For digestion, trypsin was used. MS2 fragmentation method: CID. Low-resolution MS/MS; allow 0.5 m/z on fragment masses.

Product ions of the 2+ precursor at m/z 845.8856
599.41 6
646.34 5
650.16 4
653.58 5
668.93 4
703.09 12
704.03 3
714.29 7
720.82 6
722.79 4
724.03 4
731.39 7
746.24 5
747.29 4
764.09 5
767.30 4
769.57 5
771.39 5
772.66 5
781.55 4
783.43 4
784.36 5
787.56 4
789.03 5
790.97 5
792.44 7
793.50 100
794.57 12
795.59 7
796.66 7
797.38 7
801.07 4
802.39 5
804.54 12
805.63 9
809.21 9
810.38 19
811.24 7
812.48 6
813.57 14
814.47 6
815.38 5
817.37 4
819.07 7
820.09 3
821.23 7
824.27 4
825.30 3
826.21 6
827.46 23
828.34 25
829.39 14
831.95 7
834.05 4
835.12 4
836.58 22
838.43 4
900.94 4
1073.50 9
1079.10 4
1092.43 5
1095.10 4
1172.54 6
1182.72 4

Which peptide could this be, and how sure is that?
SYHMVDEDDPILEK
Certainty: 98%
Other contenders: n/a

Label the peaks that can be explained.
* 599.41 = y5
* 714.29 = y6
* 793.50 = y13-H2O²⁺
* 1073.50 = y9
* 1092.43 = b9
* 1172.54 = y10

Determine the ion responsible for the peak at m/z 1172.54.
What appears at m/z 1172.54 is y10, namely the last 10 residues (VDEDDPILEK), charge 1+.

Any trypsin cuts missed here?
No.